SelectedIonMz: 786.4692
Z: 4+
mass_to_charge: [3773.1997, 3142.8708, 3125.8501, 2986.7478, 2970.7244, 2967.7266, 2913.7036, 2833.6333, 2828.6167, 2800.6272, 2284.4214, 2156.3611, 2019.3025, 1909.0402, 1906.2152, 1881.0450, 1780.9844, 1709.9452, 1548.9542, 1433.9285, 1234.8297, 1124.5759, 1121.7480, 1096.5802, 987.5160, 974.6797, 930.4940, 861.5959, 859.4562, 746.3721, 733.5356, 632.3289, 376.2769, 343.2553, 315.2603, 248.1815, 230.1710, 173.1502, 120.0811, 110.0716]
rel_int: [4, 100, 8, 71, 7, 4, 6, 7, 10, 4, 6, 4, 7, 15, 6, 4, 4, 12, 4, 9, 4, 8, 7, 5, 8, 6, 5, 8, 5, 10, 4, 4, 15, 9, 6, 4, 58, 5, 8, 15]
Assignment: [TMT6plex]-LC[Carbamidomethyl]ENIAGHLK[TMT6plex]DAQIFIQK[TMT6plex]K[TMT6plex]
Match probability: 50%
Close rivals: [TMT6plex]-LC[Carbamidomethyl]ENIAGHLK[TMT6plex]DAQLFIQK[TMT6plex]K[TMT6plex] - 50%
The sequence fits with Ile and with Leu.
Marked peaks for the leading candidate: y1 376.2769, y2 733.5356, y3 861.5959, y4 974.6797, y5 1121.7480, y6 1234.8297, y8 1433.9285, y9 1548.9542, y10 1906.2152, y11 2019.3025, y12 2156.3611, y14 2284.4214, y18 2800.6272, b1 343.2553, b3 632.3289, b4 746.3721, b5 859.4562, b6 930.4940, b7 987.5160, b8 1124.5759, b11 1709.9452, b12 1780.9844, b13 1909.0402, a1 315.2603, a8 1096.5802, a13 1881.0450, precursor 3142.8708, imm H 110.0716, imm F 120.0811, whole tag 230.1710

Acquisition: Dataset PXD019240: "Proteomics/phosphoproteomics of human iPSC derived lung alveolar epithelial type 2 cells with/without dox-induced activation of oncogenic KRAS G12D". Sample species: Homo sapiens. The proteins were cleaved with trypsin. Analysis was carried out on Q Exactive HF-X. These are deconvoluted peaks, so an ion of higher charge, the precursor included, can appear at its 1+ m/z.